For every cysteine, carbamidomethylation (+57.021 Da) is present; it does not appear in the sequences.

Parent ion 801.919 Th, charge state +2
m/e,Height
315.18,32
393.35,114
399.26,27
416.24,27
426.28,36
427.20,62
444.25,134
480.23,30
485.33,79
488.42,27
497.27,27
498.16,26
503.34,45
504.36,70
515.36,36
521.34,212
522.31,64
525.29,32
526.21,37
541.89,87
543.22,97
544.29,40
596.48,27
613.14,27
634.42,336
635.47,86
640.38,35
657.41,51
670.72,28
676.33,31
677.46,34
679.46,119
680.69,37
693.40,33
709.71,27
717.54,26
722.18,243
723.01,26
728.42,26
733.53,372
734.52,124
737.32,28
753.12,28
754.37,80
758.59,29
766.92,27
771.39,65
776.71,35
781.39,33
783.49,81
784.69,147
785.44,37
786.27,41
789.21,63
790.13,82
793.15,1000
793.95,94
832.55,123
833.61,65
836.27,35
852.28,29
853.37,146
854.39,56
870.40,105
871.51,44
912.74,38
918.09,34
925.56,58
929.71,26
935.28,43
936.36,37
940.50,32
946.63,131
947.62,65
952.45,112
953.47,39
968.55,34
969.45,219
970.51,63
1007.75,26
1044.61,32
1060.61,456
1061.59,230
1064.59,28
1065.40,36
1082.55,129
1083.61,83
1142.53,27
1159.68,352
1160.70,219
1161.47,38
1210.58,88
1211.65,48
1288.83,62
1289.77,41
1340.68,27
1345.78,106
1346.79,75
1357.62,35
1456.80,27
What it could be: {"CPGEVNNVVIQFVK": "99%"}
Modifications: only the fixed ones
Elemental formula: C71H115N19O21S
Monoisotopic mass: 1601.8236 Da
Bonds covered: 13 of 13
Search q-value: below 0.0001
Neutral mass: 1601.823 Da
Residues the ladder does not order: none
Peak annotations: y3 = 393.35, y4 = 521.34, y5 = 634.42, y6 = 733.53, y7 = 832.55, y8 = 946.63, y9 = 1060.61, y10 = 1159.68, y11 = 1288.83, y12 = 1345.78, y13++ = 722.18, b3 = 315.18, b4 = 444.25, b5 = 543.22, b6 = 657.41, b7 = 771.39, b8 = 870.40, b9 = 969.45, b10 = 1082.55, b11 = 1210.58, b12 = 1357.62, b13 = 1456.80, y4-H2O = 503.34, y4-NH3 = 504.36, b5-H2O = 525.29, b6-NH3 = 640.38, b7-NH3 = 754.37, b8-NH3 = 853.37, b9-NH3 = 952.45, b10-H2O = 1064.59, b12-NH3 = 1340.68, a4 = 416.24, parent-H2O++ = 793.15, y4 M+1 = 522.31, b5 M+1 = 544.29, y5 M+1 = 635.47, y6 M+1 = 734.52, y7 M+1 = 833.61, b8-NH3 M+1 = 854.39, b8 M+1 = 871.51, y8 M+1 = 947.62, b9-NH3 M+1 = 953.47, b9 M+1 = 970.51, y9 M+1 = 1061.59, b10 M+1 = 1083.61, y10 M+1 = 1160.70, b11 M+1 = 1211.65, y11 M+1 = 1289.77, y12 M+1 = 1346.79

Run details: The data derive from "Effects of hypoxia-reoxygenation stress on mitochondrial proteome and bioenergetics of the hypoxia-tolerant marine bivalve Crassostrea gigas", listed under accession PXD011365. Source organism: Magallana gigas. Conditions of this sample: material: gill mitochondria; extract: phosphoprotein-enriched mitochondrial proteins. Enzyme used for proteolysis: trypsin. Fragments were measured at unit resolution, so match them within 0.5 m/z.